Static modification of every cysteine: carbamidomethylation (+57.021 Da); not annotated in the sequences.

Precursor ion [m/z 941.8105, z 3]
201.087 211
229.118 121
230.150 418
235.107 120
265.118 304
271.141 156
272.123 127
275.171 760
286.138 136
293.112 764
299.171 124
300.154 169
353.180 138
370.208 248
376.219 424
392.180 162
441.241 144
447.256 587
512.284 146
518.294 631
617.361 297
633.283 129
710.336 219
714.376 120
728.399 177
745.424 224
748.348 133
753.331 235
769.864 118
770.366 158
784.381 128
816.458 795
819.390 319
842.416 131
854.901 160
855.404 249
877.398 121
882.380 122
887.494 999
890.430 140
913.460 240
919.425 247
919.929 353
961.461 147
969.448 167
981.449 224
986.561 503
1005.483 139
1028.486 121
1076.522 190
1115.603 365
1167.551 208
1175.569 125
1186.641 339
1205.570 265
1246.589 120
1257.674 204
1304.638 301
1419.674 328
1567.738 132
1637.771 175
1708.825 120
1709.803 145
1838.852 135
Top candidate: YEVGEGIEKAEVDFAAEVAAQVAATKQ
Estimated confidence: 99%
Also possible: n/a
Precursor mass error: +4.3 ppm | Share of listed intensity explained: 78% | Bonds covered: 21 of 26 | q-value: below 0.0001 | Source protein: Elongation factor Ts (tsf, O82851) | Residues: 263-289 | Taxon: Pseudomonas aeruginosa | Neutral mass: 2822.410 Da | Stretches of unproven order: Y1-E2, G4-I7, K26-Q27
Annotated peaks:
201.087 int(AE)
229.118 int(EV)
230.150 int(TK)
265.118 a2+
271.141 int(AAQ)
272.123 int(AAE)
275.171 y2+
286.138 int(EVG)
293.112 b2+
299.171 int(AQV)
300.154 int(EGI)
370.208 int(VAAQ)
376.219 y3+
392.180 b3+
447.256 y4+
518.294 y5+
617.361 y6+
710.336 b13++
728.399 y7-NH3+
745.424 y7+
748.348 b7+
816.458 y8+
819.390 b15++
854.901 b16++
855.404 b16++ 13C
877.398 b8+
887.494 y9+
919.425 b17++
919.929 b17++ 13C
986.561 y10+
1005.483 b9+
1076.522 b10+
1115.603 y11+
1186.641 y12+
1205.570 b11+
1257.674 y13+
1304.638 b12+
1419.674 b13+
1637.771 b15+
1708.825 b16+

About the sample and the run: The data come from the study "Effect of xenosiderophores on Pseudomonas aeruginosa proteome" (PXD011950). The sample was taken from Pseudomonas aeruginosa PAO1. Recorded for this sample: strain: PAO1; material: cell lysate; medium: iron-starvation medium. Proteins were subjected to digestion with trypsin. Instrument used: Q Exactive.